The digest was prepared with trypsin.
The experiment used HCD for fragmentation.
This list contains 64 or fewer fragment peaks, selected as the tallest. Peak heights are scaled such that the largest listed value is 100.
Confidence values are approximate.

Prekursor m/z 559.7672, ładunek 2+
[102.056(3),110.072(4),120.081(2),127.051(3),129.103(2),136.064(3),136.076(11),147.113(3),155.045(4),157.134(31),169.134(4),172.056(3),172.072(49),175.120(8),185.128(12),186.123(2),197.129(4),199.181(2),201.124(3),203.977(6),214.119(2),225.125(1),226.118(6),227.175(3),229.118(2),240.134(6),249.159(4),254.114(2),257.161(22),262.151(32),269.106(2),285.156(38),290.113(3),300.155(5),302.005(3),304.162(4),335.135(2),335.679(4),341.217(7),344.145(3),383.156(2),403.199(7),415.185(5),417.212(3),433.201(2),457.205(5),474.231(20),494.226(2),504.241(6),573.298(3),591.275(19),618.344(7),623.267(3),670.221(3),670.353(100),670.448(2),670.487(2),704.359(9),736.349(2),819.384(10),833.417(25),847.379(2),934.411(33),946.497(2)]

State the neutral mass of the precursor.
First m/z − 1.00728, then × 2: 1117.520 Da.

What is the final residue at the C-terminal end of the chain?
Arginine, R.

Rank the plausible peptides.
ALDDLSAEER [0.90]

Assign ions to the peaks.
102.056,immonium E
157.134,a2
175.120,y1
185.128,b2
300.155,b3
304.162,y2
344.145,internal-LDD
415.185,b4
433.201,y3
504.241,y4
591.275,y5
704.359,y6
819.384,y7
934.411,y8

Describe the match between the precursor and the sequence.
The deviation from the calculated m/z of 559.7698 is -4.7 ppm.

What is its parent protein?
Obscurin (OBSCN, Q5VST9), residues 2652 to 2661.

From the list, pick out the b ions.
b2, b3 and b4.

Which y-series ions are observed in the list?
y1, y2, y3, y4, y5, y6, y7 and y8.